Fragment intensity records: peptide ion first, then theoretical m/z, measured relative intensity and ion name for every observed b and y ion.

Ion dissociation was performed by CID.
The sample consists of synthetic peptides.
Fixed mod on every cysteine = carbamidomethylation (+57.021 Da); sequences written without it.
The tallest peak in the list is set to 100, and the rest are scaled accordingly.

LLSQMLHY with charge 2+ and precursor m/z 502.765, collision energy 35
182.081 18 y1
314.207 42 b3
319.140 51 y2
389.681 4 y6²⁺
412.228 25 b7²⁺
432.224 33 y3
442.266 24 b4
446.223 5 y7²⁺
563.265 69 y4
573.307 18 b5
686.391 29 b6
691.323 100 y5
823.449 29 b7

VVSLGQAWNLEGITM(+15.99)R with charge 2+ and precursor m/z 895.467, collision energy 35
399.260 6 b4
423.202 54 y3
456.282 6 b5
475.242 3 y8²⁺
536.286 11 y4
568.282 6 y9²⁺
584.340 14 b6
593.308 89 y5
603.800 6 y10²⁺
655.377 26 b7
667.830 9 y11²⁺
696.340 17 y12²⁺
722.350 57 y6
752.882 23 y13²⁺
796.398 100 y14²⁺
835.434 46 y7
841.457 63 b8
845.933 20 y15²⁺
949.477 69 y8
955.500 23 b9
1068.584 51 b10
1135.556 100 y9
1197.626 60 b11
1206.594 49 y10
1254.648 11 b12
1334.652 20 y11
1367.732 60 b13
1391.674 31 y12
1468.779 9 b14
1615.815 9 b15

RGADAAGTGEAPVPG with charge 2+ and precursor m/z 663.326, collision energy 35
369.213 6 y4
440.250 4 y5
443.704 1 b10²⁺
479.223 4 b11²⁺
527.749 13 b12²⁺
542.268 4 b6
577.283 52 b13²⁺
599.290 3 b7
625.810 13 b14²⁺
626.314 11 y7
700.337 3 b8
784.384 2 y9
855.421 1 y10
886.401 7 b10
957.438 26 b11
1153.560 100 b13

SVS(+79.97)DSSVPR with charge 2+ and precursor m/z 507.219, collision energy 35
175.119 4 y1
187.108 7 b2
272.172 42 y2
273.156 5 y5²⁺
354.106 3 b3
371.240 7 y3
458.272 100 y4
463.703 2 y8²⁺
469.133 3 b4
545.304 7 y5
556.165 3 b5
643.197 1 b6
660.331 5 y6
742.266 5 b7
827.329 26 y7
839.318 2 b8

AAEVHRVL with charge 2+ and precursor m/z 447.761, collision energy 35
143.081 17 b2
231.170 5 y2
262.669 9 y4²⁺
272.124 33 b3
312.203 21 y5²⁺
332.680 30 b6²⁺
371.193 9 b4
376.724 39 y6²⁺
382.214 56 b7²⁺
387.271 39 y3
412.243 27 y7²⁺
508.251 14 b5
524.330 100 y4
623.399 44 y5
664.353 12 b6
752.441 19 y6
763.421 2 b7